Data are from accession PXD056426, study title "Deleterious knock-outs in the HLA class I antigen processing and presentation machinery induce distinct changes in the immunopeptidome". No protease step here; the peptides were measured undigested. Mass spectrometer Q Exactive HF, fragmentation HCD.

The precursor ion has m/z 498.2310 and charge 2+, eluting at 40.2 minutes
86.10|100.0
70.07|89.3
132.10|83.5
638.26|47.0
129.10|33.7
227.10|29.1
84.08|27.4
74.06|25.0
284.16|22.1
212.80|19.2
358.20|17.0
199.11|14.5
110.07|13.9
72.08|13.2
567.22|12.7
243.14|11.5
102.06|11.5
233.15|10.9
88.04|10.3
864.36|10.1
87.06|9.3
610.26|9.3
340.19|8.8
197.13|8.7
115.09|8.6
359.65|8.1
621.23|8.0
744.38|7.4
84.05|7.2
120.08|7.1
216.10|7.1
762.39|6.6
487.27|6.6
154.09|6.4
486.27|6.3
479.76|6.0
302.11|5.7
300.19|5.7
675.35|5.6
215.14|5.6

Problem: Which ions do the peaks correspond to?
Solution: 132.10 is y1, 358.20 is y3, 567.22 is b5, 638.26 is b6, 864.36 is b8, 243.14 is y2-H2O, 340.19 is y3-H2O, 621.23 is b6-NH3, 359.65 is b7-NH3^2, 87.06 is a1, 216.10 is a2, 610.26 is a6, 199.11 is internal-PE-CO, 227.10 is internal-PE, 70.07 is imm P, 84.05 is imm E-H2O, 86.10 is imm L/I, 102.06 is imm E, 110.07 is imm H

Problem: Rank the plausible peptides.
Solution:
1. NEEHGAPEL: high

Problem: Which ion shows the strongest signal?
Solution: The ion at m/z 86.10 is imm L/I, corresponding to the immonium ion of leucine or isoleucine.

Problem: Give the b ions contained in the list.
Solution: b5, b6 and b8.